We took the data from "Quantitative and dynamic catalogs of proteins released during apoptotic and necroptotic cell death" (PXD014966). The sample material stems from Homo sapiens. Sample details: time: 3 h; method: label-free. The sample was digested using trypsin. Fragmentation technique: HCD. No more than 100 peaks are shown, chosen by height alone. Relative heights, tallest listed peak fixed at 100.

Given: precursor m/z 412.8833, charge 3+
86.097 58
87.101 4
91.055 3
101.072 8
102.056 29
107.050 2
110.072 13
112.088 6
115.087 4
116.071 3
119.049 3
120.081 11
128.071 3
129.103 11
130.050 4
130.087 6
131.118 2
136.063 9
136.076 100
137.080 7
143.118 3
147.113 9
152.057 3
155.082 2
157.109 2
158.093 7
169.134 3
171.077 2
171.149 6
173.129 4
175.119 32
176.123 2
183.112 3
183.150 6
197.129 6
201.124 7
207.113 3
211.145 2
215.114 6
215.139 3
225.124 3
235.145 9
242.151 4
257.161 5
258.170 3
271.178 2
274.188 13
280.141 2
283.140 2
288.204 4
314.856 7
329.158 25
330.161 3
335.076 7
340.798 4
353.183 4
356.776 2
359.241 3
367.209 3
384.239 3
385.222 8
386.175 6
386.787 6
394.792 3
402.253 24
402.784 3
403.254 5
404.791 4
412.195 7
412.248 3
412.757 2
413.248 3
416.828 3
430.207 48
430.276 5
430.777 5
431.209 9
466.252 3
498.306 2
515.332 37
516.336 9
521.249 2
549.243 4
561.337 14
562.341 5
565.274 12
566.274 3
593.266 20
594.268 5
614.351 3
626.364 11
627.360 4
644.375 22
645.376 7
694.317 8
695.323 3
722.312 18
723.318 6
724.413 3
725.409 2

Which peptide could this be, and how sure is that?
RGDTYELQVR
Confidence in the match: secure, 99%

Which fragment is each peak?
175.119 -> y1, 274.188 -> y2, 515.332 -> y4, 258.170 -> y4++, 644.375 -> y5, 329.158 -> b3, 430.207 -> b4, 593.266 -> b5, 722.312 -> b6, 157.109 -> y1-H2O, 158.093 -> y1-NH3, 257.161 -> y2-NH3, 384.239 -> y3-H2O, 385.222 -> y3-NH3, 498.306 -> y4-NH3, 626.364 -> y5-H2O, 565.274 -> a5, 694.317 -> a6, 242.151 -> internal LQ, 86.097 -> imm. L/I, 101.072 -> imm. Q, 102.056 -> imm. E, 112.088 -> imm. R-NH3, 136.076 -> imm. Y, 87.101 -> imm. L/I iso1, 137.080 -> imm. Y iso1, 176.123 -> y1 iso1, 330.161 -> b3 iso1, 431.209 -> b4 iso1, 516.336 -> y4 iso1, 566.274 -> a5 iso1, 594.268 -> b5 iso1, 645.376 -> y5 iso1, 695.323 -> a6 iso1, 723.318 -> b6 iso1